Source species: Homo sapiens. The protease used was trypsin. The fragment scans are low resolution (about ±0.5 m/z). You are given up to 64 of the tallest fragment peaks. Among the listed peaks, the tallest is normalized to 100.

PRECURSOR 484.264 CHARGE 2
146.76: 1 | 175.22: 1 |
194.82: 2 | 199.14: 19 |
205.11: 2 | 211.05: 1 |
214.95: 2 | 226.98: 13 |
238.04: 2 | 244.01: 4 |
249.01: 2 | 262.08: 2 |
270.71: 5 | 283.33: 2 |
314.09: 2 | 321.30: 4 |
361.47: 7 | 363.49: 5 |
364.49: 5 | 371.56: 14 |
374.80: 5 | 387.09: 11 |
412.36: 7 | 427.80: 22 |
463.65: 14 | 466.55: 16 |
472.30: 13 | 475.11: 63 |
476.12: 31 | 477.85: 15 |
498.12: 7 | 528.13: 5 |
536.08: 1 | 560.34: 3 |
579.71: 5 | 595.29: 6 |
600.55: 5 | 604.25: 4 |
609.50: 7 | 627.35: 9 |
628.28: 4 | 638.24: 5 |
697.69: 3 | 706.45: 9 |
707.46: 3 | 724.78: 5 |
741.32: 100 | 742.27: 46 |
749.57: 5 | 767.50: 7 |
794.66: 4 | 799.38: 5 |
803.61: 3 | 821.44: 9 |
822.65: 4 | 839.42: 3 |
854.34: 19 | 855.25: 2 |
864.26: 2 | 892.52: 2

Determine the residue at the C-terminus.
Lysine (K).

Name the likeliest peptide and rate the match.
  IINEHVDK (prob. 0.99)

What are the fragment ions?
a2: 199.14
b2: 226.98
y2: 262.08
y6++: 371.56
y7++: 427.80
precursor-H2O++: 475.11
y4: 498.12
y5: 627.35
y5 isotope: 628.28
b6: 706.45
b6 isotope: 707.46
y6: 741.32
y6 isotope: 742.27
b7: 821.44
y7: 854.34
y7 isotope: 855.25

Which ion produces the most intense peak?
The peak at m/z 741.32 is y6: the last 6 residues (NEHVDK), charge 1+.

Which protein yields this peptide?
Isoform 5 of Synaptotagmin-like protein 2 (SYTL2, Q9HCH5-7), residues 223 to 230.